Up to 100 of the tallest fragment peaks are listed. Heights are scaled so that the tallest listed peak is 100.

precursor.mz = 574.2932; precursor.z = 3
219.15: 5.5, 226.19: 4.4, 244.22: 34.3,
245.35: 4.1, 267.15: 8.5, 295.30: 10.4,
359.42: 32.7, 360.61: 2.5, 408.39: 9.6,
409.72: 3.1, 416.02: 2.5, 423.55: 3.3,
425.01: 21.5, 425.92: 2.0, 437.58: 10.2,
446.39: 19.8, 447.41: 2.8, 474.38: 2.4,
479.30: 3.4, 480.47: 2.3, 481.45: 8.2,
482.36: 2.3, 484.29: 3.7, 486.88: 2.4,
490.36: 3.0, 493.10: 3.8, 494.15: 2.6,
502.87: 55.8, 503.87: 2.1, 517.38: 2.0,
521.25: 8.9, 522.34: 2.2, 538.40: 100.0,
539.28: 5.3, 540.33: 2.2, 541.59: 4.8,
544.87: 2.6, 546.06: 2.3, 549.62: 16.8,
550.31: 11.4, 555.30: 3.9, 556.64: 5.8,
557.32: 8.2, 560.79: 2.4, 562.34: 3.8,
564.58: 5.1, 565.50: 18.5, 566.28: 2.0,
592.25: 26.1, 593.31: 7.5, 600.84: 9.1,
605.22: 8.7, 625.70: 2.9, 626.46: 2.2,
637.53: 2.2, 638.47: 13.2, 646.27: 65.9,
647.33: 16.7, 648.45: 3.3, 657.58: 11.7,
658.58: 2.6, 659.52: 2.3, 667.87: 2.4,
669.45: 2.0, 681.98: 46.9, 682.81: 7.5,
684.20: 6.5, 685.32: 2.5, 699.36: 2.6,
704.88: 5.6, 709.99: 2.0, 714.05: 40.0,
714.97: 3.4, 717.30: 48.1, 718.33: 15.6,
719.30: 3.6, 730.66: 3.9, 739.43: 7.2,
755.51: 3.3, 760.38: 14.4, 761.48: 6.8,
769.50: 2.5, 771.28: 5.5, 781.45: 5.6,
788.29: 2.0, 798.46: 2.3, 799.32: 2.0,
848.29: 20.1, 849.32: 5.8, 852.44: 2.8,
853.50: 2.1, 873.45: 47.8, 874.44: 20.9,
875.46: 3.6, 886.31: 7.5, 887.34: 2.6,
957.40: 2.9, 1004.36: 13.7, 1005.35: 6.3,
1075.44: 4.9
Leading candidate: YMILAPAIMAAESDPK [99%]
Precursor mass error: +0.1 ppm; Intensity explained: 76%; Bonds covered: 11 of 15; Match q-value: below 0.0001; Source protein: Myosin heavy chain, muscle (BEMITA_LOCUS1370, A0A9P0A0Z4); Organism: Bemisia tabaci; Neutral mass: 1719.858 Da
Fragment ions: 244.22: y2+; 446.39: y4+; 646.27: y6+; 717.30: y7+; 848.29: y8+; 425.01: y8++; 481.45: y9++; 565.50: y11++; 600.84: y12++; 657.58: y13++; 714.05: y14++; 295.30: b2+; 408.39: b3+; 521.25: b4+; 592.25: b5+; 760.38: b7+; 873.45: b8+; 437.58: b8++; 1004.36: b9+; 502.87: b9++; 1075.44: b10+; 538.40: b10++; 638.47: b12++; 681.98: b13++; 557.32: y5-H2O+; 267.15: a2+; 359.42: y7++ or y3+; 447.41: y4+ M+1; 522.34: b4+ M+1; 593.31: b5+ M+1; 647.33: y6+ M+1; 718.33: y7+ M+1; 761.48: b7+ M+1; 849.32: y8+ M+1; 874.44: b8+ M+1; 1005.35: b9+ M+1

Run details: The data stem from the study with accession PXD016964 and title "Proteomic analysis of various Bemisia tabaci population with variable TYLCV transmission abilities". Material from Bemisia tabaci was analysed. Adults ground in liquid nitrogen, TCA-acetone precipitation, urea solubilisation, DTT reduction, MMTS blocking, trypsin digestion, SPE desalting; nanoLC C18 on LTQ Orbitrap Velos, top-10 DDA, triplicate injections with blanks. Protease for the digest: trypsin. Acquisition was done on LTQ Orbitrap Velos. Expect fragment mass errors of up to 0.5 m/z.